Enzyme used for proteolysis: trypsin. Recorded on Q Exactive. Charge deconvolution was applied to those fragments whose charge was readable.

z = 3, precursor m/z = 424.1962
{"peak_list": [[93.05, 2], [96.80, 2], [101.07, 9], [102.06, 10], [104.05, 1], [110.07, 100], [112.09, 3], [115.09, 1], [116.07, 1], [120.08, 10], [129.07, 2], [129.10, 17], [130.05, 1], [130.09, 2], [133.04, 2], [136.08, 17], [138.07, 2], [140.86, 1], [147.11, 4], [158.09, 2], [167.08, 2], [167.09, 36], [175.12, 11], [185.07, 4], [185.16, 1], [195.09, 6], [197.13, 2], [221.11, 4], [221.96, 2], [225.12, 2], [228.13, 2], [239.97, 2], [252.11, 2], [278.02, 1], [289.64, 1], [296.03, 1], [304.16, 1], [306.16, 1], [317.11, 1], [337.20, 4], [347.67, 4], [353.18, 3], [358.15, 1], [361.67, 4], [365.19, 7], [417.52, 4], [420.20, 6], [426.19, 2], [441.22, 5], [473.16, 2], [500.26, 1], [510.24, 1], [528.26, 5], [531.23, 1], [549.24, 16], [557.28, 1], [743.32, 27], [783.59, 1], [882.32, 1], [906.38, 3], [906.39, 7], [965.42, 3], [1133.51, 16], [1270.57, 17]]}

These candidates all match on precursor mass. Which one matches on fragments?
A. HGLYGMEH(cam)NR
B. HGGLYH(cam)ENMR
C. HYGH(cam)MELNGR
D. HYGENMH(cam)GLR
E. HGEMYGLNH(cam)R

Answer: B, HGGLYH(cam)ENMR. Matched b and y ions per candidate: 5 for A, 15 for B, 3 for C, 3 for D and 3 for E.

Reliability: high, 90%
Assigned peaks:
175.12 → y(1)
306.16 → y(2)
420.20 → y(3)
549.24 → y(4)
743.32 → y(5)
906.39 → y(6)
510.24 → y(7)²⁺
1133.51 → y(9)
195.09 → b(2)
252.11 → b(3)
365.19 → b(4)
528.26 → b(5)
361.67 → b(6)²⁺
426.19 → b(7)²⁺
965.42 → b(8)
158.09 → y(1)-NH3
531.23 → y(4)-H2O
167.09 → a(2)
337.20 → a(4)
500.26 → a(5)
1270.57 → prec
228.13 → int GGL
102.06 → imm. E
104.05 → imm. M
110.07 → imm. H
112.09 → imm. R-NH3
136.08 → imm. Y